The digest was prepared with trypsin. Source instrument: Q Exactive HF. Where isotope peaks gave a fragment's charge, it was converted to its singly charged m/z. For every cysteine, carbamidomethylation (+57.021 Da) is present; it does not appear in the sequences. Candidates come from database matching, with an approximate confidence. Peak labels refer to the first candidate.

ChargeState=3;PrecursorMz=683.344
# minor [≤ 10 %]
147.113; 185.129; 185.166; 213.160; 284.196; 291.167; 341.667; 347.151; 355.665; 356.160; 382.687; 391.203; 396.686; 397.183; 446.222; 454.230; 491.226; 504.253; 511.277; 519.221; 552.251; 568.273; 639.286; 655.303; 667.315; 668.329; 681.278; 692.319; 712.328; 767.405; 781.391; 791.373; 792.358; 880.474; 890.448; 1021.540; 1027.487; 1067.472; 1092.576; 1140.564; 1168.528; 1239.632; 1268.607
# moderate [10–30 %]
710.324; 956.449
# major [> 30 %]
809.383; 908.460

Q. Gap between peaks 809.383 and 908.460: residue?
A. The gap comes to 99.077. The residue that fits is valine (V), residue mass 99.068.

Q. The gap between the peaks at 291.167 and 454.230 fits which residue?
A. Here the gap is 163.063, a match for tyrosine (Y) with its residue mass of 163.063.

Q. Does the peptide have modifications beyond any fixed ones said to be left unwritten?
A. No.

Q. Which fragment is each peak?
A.
- 809.38: b9
- 908.46: b10
- 710.32: b8
- 956.45: y9
- 1027.49: y10
- 712.33: y7
- 1140.56: y11
- 791.37: b9-H2O
- 355.67: b8++
- 792.36: b9-NH3
- 639.29: b7
- 655.30: y6
- 454.23: y4
- 185.17: internal-VI-CO
- 213.16: internal-VI
- 1092.58: b12
- 781.39: a9
- 519.22: internal-PGSNY
- 347.15: b8-NH3++
- 1239.63: b13
- 397.18: b4
- 1021.54: b11
- 568.27: y5
- 291.17: y3
- 692.32: b8-H2O
- 185.13: internal-IA
- 511.28: b11++
- 396.69: b9-NH3++
- 890.45: b10-H2O
- 147.11: y1
- 284.20: internal-VIA
- 446.22: b10-NH3++

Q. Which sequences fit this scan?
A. SAHTAGNAVVIAFPGSNYGSK
Probability correct: 0.99

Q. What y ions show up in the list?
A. y1, y3, y4, y5, y6, y7, y9, y10 and y11.